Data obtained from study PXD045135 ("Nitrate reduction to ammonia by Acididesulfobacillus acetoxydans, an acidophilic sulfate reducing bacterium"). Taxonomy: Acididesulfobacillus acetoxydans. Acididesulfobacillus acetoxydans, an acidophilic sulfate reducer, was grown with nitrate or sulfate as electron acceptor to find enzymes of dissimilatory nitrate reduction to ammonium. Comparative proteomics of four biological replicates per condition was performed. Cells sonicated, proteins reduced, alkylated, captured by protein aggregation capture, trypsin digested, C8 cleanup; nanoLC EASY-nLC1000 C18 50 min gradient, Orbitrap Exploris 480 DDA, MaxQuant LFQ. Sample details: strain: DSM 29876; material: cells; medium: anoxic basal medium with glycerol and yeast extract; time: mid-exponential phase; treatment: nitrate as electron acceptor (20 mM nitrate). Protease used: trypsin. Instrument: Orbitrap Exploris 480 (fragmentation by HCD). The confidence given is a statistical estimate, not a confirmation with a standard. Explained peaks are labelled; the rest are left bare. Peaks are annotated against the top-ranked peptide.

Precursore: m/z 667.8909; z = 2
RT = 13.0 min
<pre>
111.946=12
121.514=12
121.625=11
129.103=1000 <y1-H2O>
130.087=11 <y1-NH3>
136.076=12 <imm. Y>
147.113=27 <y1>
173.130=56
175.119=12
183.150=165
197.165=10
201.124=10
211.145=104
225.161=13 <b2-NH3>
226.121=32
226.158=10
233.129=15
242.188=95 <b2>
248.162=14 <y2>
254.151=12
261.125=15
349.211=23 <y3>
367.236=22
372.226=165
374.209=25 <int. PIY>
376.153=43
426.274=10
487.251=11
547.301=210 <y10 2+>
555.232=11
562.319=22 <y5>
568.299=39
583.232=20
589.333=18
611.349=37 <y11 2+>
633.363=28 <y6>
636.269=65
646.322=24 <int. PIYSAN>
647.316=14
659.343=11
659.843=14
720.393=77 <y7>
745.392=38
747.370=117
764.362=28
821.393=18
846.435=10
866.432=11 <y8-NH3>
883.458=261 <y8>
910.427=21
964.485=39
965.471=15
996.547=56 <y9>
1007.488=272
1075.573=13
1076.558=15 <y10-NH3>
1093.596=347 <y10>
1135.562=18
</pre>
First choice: LKPIYSANVTTK
How sure: 0.99
Runners-up: -
Mods: none | Formula: C61H103N15O18 | Monoisotopic mass: 1333.7606 Da | Backbone bonds with an ion: 10 of 11 | Source protein: Glycoside hydrolase/deacetylase, beta/alpha-barrel (DEACI_1891, A0A8S0XWS8) | Residues: 39-50 | Species: Acididesulfobacillus acetoxydans | Precursor neutral mass: 1333.767 Da
Looks chimeric with: SLKPYPYDPQK (2+, m/z 668.35): b2 201.124, y3 372.226, b4 426.274, y4 487.251, y6 747.370, b8 964.485, y8 1007.488